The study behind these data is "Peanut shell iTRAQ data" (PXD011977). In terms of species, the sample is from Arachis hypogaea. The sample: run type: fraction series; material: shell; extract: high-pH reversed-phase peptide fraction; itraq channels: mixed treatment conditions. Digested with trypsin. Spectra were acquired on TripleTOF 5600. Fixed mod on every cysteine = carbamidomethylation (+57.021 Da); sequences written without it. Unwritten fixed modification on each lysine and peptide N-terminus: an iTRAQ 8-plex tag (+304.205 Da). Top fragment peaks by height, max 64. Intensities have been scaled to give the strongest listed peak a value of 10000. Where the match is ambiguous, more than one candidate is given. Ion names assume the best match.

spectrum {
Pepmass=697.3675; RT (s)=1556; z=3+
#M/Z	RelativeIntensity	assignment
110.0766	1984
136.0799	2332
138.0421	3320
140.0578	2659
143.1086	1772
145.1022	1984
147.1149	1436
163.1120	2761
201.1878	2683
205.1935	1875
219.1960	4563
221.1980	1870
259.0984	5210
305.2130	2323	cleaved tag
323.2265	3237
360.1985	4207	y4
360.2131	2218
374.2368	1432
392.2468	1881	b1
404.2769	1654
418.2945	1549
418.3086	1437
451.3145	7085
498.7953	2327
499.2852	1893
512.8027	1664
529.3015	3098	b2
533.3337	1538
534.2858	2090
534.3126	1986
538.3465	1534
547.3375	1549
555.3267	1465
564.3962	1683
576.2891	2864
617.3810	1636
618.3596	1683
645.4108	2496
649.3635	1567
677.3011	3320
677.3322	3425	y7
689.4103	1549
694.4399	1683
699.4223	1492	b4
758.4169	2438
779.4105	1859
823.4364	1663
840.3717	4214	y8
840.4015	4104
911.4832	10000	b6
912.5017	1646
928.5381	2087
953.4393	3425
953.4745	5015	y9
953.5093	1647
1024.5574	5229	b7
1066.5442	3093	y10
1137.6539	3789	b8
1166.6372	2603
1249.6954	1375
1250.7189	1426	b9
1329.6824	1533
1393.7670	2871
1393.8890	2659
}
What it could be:
#1 SHLGPDIILYTTDGGAR (confident, 99%)
Modifications: only the fixed ones
Molecular formula: C85[13C]7H148N25[15N]O29
Precursor mass error: -14.5 ppm
Bonds covered: 9 of 16
Stretches of unproven order: L3-G4, P5-D6, T11-D13, G14-R17